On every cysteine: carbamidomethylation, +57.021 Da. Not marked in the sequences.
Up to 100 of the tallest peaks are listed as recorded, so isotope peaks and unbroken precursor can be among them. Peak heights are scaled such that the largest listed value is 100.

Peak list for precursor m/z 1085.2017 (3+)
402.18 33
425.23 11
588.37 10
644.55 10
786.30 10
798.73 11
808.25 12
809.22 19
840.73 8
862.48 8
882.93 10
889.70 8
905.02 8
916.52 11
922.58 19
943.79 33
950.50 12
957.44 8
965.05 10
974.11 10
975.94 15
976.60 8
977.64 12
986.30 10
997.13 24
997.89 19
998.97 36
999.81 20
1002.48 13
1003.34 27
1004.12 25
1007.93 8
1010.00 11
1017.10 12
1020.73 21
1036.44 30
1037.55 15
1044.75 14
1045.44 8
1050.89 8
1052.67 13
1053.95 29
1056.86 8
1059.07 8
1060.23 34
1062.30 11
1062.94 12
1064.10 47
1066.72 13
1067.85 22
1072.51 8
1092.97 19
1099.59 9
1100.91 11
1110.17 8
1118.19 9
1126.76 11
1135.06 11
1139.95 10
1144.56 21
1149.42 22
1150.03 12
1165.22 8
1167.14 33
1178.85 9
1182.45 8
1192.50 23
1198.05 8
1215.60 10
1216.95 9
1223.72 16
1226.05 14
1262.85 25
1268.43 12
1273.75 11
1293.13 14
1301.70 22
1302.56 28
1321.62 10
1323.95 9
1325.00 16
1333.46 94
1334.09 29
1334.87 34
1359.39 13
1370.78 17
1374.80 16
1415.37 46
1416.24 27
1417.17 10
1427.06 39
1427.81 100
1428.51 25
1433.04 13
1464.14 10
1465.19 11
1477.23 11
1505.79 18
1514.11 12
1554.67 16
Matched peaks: {"808.25": "y8", "1333.46": "y24(2+)", "1415.37": "y25(2+) +Y", "943.79": "y25(3+)", "425.23": "b4", "588.37": "b5 +Y", "1044.75": "b17(2+)", "1144.56": "b19(2+) +LS", "1223.72": "b21(2+) +SA", "1302.56": "b23(2+) +SA", "1359.39": "b24(2+) +I", "1433.04": "b25(2+) +M[Oxidation]"}
Peptide call: LLVVYPWTQRYFDSFGDLSSASAIM[Oxidation]GN[Deamidated]AK (prob. 0.85)
Modified residues: oxidation on M25 and deamidation on N27
Error: +1.0 ppm
Bond coverage: 8 of 28

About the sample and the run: Digestion: trypsin. Ions fragmented via CID. Fragment m/z values are accurate only to about 0.5.